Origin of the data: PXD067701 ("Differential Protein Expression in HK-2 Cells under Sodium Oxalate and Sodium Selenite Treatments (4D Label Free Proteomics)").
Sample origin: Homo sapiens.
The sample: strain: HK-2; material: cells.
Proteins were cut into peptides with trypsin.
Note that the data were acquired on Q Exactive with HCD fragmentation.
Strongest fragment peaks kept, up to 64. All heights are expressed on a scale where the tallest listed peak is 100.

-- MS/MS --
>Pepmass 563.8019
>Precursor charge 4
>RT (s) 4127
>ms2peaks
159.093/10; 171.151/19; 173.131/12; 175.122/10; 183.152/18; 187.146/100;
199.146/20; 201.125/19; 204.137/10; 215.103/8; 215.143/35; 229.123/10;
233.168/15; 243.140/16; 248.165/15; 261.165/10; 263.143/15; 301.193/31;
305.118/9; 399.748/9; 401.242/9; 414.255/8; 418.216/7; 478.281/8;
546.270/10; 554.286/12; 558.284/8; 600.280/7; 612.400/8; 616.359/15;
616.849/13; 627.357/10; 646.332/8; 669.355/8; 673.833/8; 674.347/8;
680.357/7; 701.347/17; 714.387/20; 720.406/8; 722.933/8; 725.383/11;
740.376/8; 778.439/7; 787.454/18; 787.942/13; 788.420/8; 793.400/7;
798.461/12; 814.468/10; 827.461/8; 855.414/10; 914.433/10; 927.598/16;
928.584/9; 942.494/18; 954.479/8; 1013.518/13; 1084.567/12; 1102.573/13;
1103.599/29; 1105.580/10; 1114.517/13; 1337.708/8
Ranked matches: {"TLYDIAHTPGVAADLSHIETK": 0.99}
Theoretical neutral mass: 2251.1485 Da | Cleavages seen: 10 of 20 | Protein: Malate dehydrogenase, mitochondrial (MDH2, P40926) | Location: 54-74 | Precursor neutral mass: 2251.178 Da | Residues whose order the peaks leave open: T1-L2, Y3-A6, H7-T8, P9-V11, H17-E19, T20-K21
Explained peaks:
* 248.165 = y2 +TK
* 627.357 = y5 +HIE
* 714.387 = y6 +S
* 827.461 = y7 +L
* 942.494 = y8 +D
* 1013.518 = y9 +A
* 1084.567 = y10 +A
* 1337.708 = y13 +PGV
* 669.355 = y13(2+)
* 788.420 = y15(2+) +HT
* 215.143 = b2 +TL
* 187.146 = a2